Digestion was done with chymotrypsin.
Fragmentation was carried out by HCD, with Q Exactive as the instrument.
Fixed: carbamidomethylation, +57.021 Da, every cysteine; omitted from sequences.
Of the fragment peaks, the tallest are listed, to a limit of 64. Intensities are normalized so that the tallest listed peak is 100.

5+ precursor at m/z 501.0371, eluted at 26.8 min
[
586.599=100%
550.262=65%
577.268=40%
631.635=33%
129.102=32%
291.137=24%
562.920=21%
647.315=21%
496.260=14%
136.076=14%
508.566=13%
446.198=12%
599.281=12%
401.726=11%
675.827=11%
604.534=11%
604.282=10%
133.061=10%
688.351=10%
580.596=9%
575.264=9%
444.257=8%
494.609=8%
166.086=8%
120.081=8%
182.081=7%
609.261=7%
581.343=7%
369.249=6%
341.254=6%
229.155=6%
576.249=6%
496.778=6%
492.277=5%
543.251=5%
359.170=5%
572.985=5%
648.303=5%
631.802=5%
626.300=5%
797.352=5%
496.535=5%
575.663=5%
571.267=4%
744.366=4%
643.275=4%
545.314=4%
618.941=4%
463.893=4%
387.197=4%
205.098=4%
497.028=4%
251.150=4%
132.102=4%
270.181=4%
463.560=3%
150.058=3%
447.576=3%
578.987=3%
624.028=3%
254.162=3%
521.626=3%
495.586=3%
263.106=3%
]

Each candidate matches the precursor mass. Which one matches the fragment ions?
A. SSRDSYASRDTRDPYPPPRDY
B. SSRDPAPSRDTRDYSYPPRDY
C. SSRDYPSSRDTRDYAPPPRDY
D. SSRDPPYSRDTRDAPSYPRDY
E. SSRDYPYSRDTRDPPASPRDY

(C)
Matches (b and y ions) = 7 for A, 6 for B, 12 for C, 5 for D and 7 for E.

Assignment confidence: near certain
Fragment ions: 182.081 y1, 550.262 y4, 647.315 y5, 744.366 y6, 675.827 y11^2+, 599.281 y15^3+, 631.635 y16^3+, 446.198 b4, 609.261 b5, 508.566 b13^3+, 562.920 b14^3+, 586.599 b15^3+, 254.162 PR internal, 359.170 SRD internal, 543.251 PSSRD internal, 136.076 immonium Y